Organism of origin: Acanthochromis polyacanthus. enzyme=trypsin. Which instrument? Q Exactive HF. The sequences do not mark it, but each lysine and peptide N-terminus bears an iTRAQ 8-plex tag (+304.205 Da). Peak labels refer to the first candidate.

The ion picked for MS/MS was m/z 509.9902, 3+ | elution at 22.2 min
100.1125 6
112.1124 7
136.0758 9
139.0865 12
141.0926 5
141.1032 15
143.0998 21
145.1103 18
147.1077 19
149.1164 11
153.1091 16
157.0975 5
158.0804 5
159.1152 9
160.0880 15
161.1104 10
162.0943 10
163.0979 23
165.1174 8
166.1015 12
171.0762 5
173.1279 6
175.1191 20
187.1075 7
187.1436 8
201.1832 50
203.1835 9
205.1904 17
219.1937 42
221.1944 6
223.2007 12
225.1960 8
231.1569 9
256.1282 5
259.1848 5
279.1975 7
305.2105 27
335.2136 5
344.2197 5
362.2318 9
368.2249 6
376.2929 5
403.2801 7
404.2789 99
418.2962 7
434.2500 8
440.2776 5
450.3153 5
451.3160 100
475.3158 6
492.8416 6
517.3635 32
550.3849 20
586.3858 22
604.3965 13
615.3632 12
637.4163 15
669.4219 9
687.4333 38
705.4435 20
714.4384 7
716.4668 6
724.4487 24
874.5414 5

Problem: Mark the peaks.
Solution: 451.3160 is y1+ +K; 550.3849 is y2+ +V; 637.4163 is y3+ +S; 724.4487 is y4+ +S; 404.2789 is b1+ +V; 517.3635 is b2+ +I; 604.3965 is b3+ +S; 705.4435 is b4+ +T; 586.3858 is b3-H2O+; 687.4333 is b4-H2O+; 305.2105 is whole tag

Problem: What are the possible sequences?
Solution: VISTVSSVK
Match confidence: 99%

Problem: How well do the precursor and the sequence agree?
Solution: Theory gives m/z 509.9904; the error is then -0.4 ppm.